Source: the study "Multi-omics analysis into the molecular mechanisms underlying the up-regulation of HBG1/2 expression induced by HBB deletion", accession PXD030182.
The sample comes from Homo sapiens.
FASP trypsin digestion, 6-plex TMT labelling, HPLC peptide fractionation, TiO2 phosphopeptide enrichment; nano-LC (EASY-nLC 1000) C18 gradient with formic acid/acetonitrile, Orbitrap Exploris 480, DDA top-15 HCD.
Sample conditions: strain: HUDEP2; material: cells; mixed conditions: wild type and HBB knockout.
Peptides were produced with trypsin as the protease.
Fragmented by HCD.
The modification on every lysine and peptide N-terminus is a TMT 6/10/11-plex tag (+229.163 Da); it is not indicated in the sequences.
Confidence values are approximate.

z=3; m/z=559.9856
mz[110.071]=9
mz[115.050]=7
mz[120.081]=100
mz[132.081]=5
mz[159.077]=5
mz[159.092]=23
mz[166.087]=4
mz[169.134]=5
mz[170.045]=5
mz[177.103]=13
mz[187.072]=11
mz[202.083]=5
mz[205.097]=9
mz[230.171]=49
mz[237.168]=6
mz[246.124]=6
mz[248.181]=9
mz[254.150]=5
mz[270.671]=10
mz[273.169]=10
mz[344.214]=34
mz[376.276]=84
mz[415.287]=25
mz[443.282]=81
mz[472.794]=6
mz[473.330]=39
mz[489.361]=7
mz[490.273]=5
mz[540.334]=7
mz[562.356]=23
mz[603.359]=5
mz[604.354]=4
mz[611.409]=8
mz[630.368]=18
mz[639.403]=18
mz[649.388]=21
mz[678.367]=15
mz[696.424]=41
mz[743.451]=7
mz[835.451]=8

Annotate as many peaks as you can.
120.081,immonium F
159.077,internal GE-CO
159.092,immonium W
177.103,internal GF-CO
187.072,internal GE
205.097,internal GF
230.171,intact tag
254.150,internal PVG
273.169,y2-NH3²⁺
344.214,b1
376.276,y1
415.287,a2
443.282,b2
540.334,b3
562.356,y2
611.409,a4
639.403,b4
649.388,y3
696.424,b5
835.451,y5

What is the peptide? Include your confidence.
NVPVGFGESWK - 0.99

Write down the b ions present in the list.
b1, b2, b3, b4 and b5.